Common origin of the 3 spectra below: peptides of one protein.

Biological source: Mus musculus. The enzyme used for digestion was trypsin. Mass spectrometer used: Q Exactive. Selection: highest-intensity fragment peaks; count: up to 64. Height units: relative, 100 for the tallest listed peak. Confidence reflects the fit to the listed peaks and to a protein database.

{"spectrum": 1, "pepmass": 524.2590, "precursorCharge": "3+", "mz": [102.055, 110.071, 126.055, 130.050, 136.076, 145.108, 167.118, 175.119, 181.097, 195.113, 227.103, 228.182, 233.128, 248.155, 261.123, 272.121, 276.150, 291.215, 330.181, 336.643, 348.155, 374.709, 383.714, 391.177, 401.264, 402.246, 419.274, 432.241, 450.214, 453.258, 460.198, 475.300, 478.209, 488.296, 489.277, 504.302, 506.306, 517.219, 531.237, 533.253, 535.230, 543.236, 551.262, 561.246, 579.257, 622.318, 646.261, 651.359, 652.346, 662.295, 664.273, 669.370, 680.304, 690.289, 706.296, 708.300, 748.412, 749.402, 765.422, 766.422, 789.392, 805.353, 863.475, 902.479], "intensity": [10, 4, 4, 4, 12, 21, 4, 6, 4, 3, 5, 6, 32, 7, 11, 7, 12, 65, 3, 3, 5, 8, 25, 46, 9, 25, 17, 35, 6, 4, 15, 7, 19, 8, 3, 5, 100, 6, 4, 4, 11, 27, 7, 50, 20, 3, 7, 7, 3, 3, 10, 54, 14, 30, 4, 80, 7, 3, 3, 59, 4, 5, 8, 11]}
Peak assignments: [(291.215, "y(1)"), (419.274, "y(2)"), (506.306, "y(3)"), (669.370, "y(4)"), (766.422, "y(5)"), (383.714, "y(5)^2"), (863.475, "y(6)"), (432.241, "y(6)^2"), (276.150, "b(1)"), (391.177, "b(2)"), (478.209, "b(3)"), (579.257, "b(4)"), (708.300, "b(5)"), (805.353, "b(6)"), (401.264, "y(2)-H2O"), (402.246, "y(2)-NH3"), (488.296, "y(3)-H2O"), (489.277, "y(3)-NH3"), (651.359, "y(4)-H2O"), (652.346, "y(4)-NH3"), (748.412, "y(5)-H2O"), (749.402, "y(5)-NH3"), (374.709, "y(5)-H2O^2"), (460.198, "b(3)-H2O"), (561.246, "b(4)-H2O"), (690.289, "b(5)-H2O"), (248.155, "a(1)"), (450.214, "a(3)"), (551.262, "a(4)"), (680.304, "a(5)"), (167.118, "internal-PP-CO"), (195.113, "internal-PP"), (227.103, "internal-EP"), (233.128, "internal-PY-CO"), (261.123, "internal-PY"), (348.155, "internal-PYS"), (102.055, "imm E"), (136.076, "imm Y"), (145.108, "intact tag")]
Best candidate: (+144.10)-MDSTEPPYSQK(+144.10) (confidence 0.99)

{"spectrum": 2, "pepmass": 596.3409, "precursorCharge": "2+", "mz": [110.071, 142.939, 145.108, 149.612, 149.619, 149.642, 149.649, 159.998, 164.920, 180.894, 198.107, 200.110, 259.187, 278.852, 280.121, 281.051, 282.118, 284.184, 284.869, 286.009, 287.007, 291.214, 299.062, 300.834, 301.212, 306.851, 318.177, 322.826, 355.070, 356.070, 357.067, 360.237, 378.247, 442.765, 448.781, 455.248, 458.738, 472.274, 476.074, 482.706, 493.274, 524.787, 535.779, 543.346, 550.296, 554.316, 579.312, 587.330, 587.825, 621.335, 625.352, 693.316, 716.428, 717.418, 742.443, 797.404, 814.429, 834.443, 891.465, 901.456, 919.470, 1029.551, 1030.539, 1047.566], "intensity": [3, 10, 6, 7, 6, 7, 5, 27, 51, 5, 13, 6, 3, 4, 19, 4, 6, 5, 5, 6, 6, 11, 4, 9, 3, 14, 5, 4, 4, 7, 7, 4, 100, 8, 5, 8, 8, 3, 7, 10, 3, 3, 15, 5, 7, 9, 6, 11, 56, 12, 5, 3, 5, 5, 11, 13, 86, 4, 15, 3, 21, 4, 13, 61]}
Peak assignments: [(291.214, "y(1)"), (378.247, "y(2)"), (493.274, "y(3)"), (550.296, "y(4)"), (621.335, "y(5)"), (834.443, "y(7)"), (891.465, "y(8)"), (301.212, "b(1)"), (472.274, "b(3)"), (814.429, "b(7)"), (901.456, "b(8)"), (360.237, "y(2)-H2O"), (455.248, "b(3)-NH3"), (554.316, "b(4)-NH3"), (625.352, "b(5)-NH3"), (797.404, "b(7)-NH3"), (587.330, "precursor-H2O^2"), (587.825, "precursor-NH3^2"), (145.108, "intact tag")]
Best candidate: (+144.10)-RGNVAGDSK(+144.10) (confidence 0.90)

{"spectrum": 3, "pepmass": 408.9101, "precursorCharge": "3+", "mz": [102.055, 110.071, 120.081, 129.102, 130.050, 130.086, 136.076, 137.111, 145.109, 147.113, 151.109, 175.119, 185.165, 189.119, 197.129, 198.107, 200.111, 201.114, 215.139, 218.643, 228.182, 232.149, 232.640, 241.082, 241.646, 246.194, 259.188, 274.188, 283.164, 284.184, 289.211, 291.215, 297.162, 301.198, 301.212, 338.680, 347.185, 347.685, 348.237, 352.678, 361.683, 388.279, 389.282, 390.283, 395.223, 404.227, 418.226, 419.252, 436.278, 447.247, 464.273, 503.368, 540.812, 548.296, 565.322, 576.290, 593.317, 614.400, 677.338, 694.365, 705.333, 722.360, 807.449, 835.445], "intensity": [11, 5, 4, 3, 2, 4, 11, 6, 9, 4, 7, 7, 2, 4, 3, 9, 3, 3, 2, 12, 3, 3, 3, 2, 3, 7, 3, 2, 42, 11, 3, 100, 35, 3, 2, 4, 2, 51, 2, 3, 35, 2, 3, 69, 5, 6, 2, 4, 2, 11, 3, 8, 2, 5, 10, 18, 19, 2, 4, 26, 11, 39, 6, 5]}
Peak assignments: [(291.215, "y(1)"), (390.283, "y(2)"), (503.368, "y(3)"), (301.212, "b(1)"), (151.109, "b(1)^2"), (464.273, "b(2)"), (232.640, "b(2)^2"), (593.317, "b(3)"), (297.162, "b(3)^2"), (722.360, "b(4)"), (361.683, "b(4)^2"), (835.445, "b(5)"), (418.226, "b(5)^2"), (274.188, "y(1)-NH3"), (614.400, "y(4)-H2O"), (447.247, "b(2)-NH3"), (576.290, "b(3)-NH3"), (705.333, "b(4)-NH3"), (352.678, "b(4)-H2O^2"), (436.278, "a(2)"), (565.322, "a(3)"), (694.365, "a(4)"), (807.449, "a(5)"), (102.055, "imm E"), (136.076, "imm Y"), (145.109, "intact tag")]
Best candidate: (+144.10)-RYEEIVK(+144.10) (confidence 0.99)

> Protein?
Elongation factor 1-alpha 1 (Eef1a1, P10126).

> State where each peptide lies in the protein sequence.
MDSTEPPYSQK (155-165), RYEEIVK (166-172), RGNVAGDSK (322-330).

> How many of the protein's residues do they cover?
27 of 462 residues; coverage 6%.